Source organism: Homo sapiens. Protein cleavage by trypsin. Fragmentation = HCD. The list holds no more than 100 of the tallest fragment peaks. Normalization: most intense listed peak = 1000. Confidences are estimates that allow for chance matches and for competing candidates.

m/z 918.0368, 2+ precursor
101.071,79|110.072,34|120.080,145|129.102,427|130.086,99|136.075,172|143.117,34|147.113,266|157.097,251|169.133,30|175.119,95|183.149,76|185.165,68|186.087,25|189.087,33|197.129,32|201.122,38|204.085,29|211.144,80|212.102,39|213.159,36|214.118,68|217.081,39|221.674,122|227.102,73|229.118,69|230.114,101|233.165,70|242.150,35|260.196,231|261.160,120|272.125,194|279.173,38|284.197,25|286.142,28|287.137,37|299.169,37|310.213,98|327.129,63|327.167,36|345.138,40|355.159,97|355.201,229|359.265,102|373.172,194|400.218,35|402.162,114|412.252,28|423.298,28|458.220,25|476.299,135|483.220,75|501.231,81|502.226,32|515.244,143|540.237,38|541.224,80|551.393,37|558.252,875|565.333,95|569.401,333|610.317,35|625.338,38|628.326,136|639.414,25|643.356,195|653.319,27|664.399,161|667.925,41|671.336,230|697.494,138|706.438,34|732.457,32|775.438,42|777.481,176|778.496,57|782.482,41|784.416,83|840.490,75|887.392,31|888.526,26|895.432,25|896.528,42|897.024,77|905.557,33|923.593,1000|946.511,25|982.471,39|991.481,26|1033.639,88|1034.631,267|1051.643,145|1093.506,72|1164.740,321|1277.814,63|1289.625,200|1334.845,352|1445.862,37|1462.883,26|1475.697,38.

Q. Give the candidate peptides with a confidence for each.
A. [+43.0058]-LDTQGLLQPEKPIVLK
Estimated confidence: near certain

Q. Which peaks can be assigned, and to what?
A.
101.07	imm. Q
129.10	a_1
130.09	y_1-NH3
147.11	y_1
157.10	b_1
183.15	int(PI-CO)
185.17	int(IV-CO)
186.09	int(QG)
189.09	int(DT-CO)
211.14	int(PI)
212.10	int(TQ-H2O)
213.16	int(IV)
217.08	int(DT)
227.10	int(PE)
230.11	int(TQ)
242.15	int(LQ)
260.20	y_2
272.13	b_2
284.20	int(GLL)
287.14	int(TQG)
299.17	int(QGL)
310.21	int(PIV)
327.13	int(DTQ-H2O)
345.14	int(DTQ)
355.16	b_3-H2O
355.20	int(PEK)
359.27	y_3
373.17	b_3
400.22	int(TQGL)
402.16	int(DTQG)
412.25	int(QGLL)
423.30	int(PIVL)
483.22	b_4-H2O
501.23	b_4
540.24	b_5-H2O
541.22	b_5-NH3
558.25	b_5
565.33	int(PEKPI)
569.40	y_5
639.41	y_11^2+
653.32	b_6-H2O
664.40	int(PEKPIV)
667.93	y_12^2+
671.34	b_6
697.49	y_6
782.48	y_14^2+
784.42	b_7
923.59	y_8
1033.64	y_9-H2O
1034.63	y_9-NH3
1051.64	y_9
1164.74	y_10
1277.81	y_11
1334.85	y_12
1445.86	y_13-NH3
1462.88	y_13

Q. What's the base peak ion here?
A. The peak at m/z 923.593 is the ion y_8, which here means the last 8 residues (PEKPIVLK), charge 1+.

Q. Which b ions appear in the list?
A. b1, b2, b3, b4, b5, b6 and b7.